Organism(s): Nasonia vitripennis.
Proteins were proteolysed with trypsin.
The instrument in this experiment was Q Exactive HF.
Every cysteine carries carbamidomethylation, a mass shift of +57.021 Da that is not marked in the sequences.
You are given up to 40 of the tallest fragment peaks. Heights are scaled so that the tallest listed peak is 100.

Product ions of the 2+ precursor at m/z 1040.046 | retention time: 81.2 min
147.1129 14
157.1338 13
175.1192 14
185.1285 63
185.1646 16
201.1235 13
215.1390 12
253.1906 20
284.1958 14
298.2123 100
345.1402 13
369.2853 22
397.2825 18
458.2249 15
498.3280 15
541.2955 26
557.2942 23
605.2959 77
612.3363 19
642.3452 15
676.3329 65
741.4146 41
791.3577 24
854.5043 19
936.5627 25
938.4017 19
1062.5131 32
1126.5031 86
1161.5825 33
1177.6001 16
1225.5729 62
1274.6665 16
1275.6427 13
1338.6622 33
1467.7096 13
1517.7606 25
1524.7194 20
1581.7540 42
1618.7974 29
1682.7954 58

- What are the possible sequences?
  LALVTGGEIVSTFDAPDM[+15.9949]VK
Assignment confidence: 90%

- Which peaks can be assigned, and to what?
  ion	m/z
y1+	147.1129
a2+	157.1338
b2+	185.1285
VT internal	201.1235
ALV internal	284.1958
b3+	298.2123
TGGE internal	345.1402
a4+	369.2853
b4+	397.2825
b5+	498.3280
y5-CH4SO+	541.2955
y5+	605.2959
y6-CH4SO+	612.3363
y6+	676.3329
b8+	741.4146
y7+	791.3577
b9+	854.5043
y10-CH4SO+	1062.5131
y10+	1126.5031
y11-CH4SO+	1161.5825
y11+	1225.5729
y12-CH4SO+	1274.6665
y12+	1338.6622
y13+	1467.7096
y14+	1524.7194
y15+	1581.7540
y16-CH4SO+	1618.7974
y16+	1682.7954

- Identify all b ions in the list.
  b2, b3, b4, b5, b8 and b9.

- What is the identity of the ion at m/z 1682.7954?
  The peak at m/z 1682.7954 is the ion y16+, which here means the last 16 residues (TGGEIVSTFDAPDMVK), charge 1+.

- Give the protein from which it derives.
  T-complex protein 1 subunit beta (A0A7M7LNN9), residues 322 to 341.